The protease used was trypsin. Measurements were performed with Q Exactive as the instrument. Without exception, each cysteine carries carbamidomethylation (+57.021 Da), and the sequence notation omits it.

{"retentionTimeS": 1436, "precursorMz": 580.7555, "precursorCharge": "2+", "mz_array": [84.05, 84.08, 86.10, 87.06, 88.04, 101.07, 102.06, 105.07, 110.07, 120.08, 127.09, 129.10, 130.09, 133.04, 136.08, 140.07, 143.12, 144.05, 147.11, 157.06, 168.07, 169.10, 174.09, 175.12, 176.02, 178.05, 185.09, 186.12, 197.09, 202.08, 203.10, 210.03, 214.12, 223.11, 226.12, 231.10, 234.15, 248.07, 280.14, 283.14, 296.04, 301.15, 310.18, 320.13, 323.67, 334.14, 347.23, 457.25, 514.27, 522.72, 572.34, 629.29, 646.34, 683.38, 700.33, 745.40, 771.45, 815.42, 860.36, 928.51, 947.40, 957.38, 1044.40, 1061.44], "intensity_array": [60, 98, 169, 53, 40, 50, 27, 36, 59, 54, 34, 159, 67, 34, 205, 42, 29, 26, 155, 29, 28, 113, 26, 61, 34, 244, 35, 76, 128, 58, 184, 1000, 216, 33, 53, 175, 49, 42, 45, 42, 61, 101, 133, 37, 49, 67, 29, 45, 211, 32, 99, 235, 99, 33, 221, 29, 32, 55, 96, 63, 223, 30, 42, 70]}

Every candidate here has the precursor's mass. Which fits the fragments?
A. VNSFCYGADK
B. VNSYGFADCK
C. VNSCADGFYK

Chosen: C (VNSCADGFYK). Totals of matched b and y ions: 6 for A, 6 for B and 11 for C.

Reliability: 99%
Annotated peaks:
84.08,imm. K-NH3
87.06,imm. N
88.04,imm. D
120.08,imm. F
129.10,y1-H2O
130.09,y1-NH3
133.04,imm. C(cam)
136.08,imm. Y
147.11,y1
186.12,a2
197.09,b2-NH3
214.12,b2
283.14,b3-H2O
301.15,b3
310.18,y2
320.13,internal DGF
457.25,y3
514.27,y4
629.29,y5
700.33,y6
860.36,y7
947.40,y8
1044.40,y9-NH3
1061.44,y9